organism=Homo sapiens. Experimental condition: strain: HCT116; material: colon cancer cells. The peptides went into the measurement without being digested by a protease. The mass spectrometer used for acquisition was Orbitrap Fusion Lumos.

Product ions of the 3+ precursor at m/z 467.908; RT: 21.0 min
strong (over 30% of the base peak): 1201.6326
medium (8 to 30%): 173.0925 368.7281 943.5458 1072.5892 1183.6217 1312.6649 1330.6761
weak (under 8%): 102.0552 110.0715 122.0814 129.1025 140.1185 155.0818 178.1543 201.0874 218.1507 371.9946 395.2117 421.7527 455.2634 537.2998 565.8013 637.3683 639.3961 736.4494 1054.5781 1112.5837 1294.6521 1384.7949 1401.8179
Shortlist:
1. AEEETTNRPRKA, 99%
PTMs: none; Share of listed intensity explained: 82%; Bonds covered: 7 of 11; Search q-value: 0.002; Observed mass: 1400.702 Da; Stretches of unproven order: T6-R10
Ions assigned: 218.15 y2, 421.75 y7^2, 943.55 y8, 1072.59 y9, 1201.63 y10, 1330.68 y11, 201.09 b2, 1312.66 b11, 1054.58 y9-18, 1183.62 y10-18, 1294.65 b11-18, 173.09 a2, 102.06 immonium E